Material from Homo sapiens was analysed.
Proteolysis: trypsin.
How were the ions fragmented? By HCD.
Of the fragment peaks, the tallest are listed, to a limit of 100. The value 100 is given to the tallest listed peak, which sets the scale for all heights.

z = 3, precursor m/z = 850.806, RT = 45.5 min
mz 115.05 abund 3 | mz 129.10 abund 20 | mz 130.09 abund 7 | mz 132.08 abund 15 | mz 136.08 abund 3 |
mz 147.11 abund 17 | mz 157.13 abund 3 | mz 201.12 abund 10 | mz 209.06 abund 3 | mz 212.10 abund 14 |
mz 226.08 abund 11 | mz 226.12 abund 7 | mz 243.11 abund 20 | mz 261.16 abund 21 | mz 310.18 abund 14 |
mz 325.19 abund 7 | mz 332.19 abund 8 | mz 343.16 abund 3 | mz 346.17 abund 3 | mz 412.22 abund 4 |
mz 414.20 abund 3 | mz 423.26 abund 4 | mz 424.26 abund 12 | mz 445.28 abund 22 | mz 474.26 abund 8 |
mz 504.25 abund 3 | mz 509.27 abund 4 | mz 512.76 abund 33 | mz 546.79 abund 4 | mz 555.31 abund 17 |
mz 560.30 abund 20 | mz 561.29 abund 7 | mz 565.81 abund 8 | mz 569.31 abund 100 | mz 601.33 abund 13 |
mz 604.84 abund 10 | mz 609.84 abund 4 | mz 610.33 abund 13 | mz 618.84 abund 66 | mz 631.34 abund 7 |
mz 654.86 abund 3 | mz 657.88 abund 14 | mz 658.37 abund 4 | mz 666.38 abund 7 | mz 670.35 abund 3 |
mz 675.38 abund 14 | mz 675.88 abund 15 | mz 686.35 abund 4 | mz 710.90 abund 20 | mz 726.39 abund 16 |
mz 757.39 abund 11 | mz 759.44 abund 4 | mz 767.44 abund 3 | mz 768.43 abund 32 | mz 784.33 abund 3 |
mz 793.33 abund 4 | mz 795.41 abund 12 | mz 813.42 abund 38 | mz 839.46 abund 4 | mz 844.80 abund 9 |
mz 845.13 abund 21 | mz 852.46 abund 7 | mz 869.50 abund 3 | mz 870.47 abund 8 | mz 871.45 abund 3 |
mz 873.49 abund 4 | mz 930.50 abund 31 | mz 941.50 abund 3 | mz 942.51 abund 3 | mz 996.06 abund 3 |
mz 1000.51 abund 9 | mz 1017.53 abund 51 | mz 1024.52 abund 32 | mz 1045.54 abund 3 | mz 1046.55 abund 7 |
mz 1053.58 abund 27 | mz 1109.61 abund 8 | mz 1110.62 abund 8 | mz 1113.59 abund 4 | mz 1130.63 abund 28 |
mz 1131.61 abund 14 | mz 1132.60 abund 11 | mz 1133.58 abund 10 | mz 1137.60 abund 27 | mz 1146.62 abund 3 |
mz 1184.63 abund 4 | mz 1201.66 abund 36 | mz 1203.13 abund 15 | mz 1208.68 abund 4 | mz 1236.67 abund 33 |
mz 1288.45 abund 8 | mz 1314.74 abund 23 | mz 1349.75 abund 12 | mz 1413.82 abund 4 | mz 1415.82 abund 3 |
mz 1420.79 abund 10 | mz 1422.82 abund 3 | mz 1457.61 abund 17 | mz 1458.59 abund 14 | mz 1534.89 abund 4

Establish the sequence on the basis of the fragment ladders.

The neutral mass calculated from the precursor m/z 850.806 and charge 3+ is 2549.396 Da.

We read the y series from the C-terminus, starting from water plus a proton (19.018):
y1 147.11: +128.09 = K
y2 261.16: +114.05 = N
y3 332.19: +71.03 = A
y4 445.28: +113.09 = L/I
y5 560.30: +115.02 = D
y6 631.34: +71.04 = A
y7 759.44: +128.10 = K
y8 873.49: +114.05 = N
y9 930.50: +57.01 = G
y10 1017.53: +87.03 = S
y11 1130.63: +113.10 = L/I
y12 1201.66: +71.03 = A
y13 1314.74: +113.08 = L/I
y14 1413.82: +99.08 = V
Last y ion to MH+: 1136.58 = a stretch of undetermined residues

Here is the b series, read from the N-terminus and starting from a proton (1.007):
b ion 726.39: +725.38 = a stretch of undetermined residues
b ion 813.42: +87.03 = S
b ion 1024.52: +211.10 = a gap that may be N + P (this step gives no order)
b ion 1137.60: +113.08 = L/I
b ion 1236.67: +99.07 = V
b ion 1349.75: +113.08 = L/I
b ion 1420.79: +71.04 = A

Reading, N- to C-terminus: <gap 725.38>S<gap 211.10>LVLALSGNKADLANK (unresolved stretches are given as masses). L is written for L/I.

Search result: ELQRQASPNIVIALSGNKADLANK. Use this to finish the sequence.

The gap of 725.38 is ELQRQA, calculated 725.382.
The gap of 211.10 is PN, calculated 211.096.
Total: 2549.393 Da calculated, 2549.396 Da from the precursor.

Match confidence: 0.98
Fragment annotation: y1 +K = 147.11 | y2 +N = 261.16 | y3 +A = 332.19 | y4 +L = 445.28 | y5 +D = 560.30 | y6 +A = 631.34 | y7 +K = 759.44 | y8 +N = 873.49 | y9 +G = 930.50 | y10 +S = 1017.53 | y10²⁺ = 509.27 | y11 +L = 1130.63 | y11²⁺ = 565.81 | y12 +A = 1201.66 | y12²⁺ = 601.33 | y13 +I = 1314.74 | y13²⁺ = 657.88 | y14 +V = 1413.82 | y17²⁺ +PNI = 869.50 | b6 = 726.39 | b7 +S = 813.42 | b9 +PN = 1024.52 | b9²⁺ = 512.76 | b10 +I = 1137.60 | b10²⁺ = 569.31 | b11 +V = 1236.67 | b11²⁺ = 618.84 | b12 +I = 1349.75 | b12²⁺ = 675.38 | b13 +A = 1420.79 | b13²⁺ = 710.90 | b14²⁺ +L = 767.44 | b19²⁺ = 996.06 | b20²⁺ +D = 1053.58 | y1-H2O = 129.10 | y1-NH3 = 130.09 | y10-NH3 = 1000.51 | y11-NH3 = 1113.59 | y12-NH3 = 1184.63 | b7-H2O = 795.41 | b9-NH3²⁺ = 504.25 | b11-H2O²⁺ = 609.84 | b12-H2O²⁺ = 666.38 | a10 = 1109.61 | a11 = 1208.68 | p-H2O³⁺ = 844.80 | p-NH3³⁺ = 845.13 | internal-LS = 201.12 | internal-PN = 212.10 | internal-PNI = 325.19 | internal-SPNI = 412.22 | internal-DLAN = 414.20 | internal-PNIV = 424.26 | b12²⁺ 13C = 675.88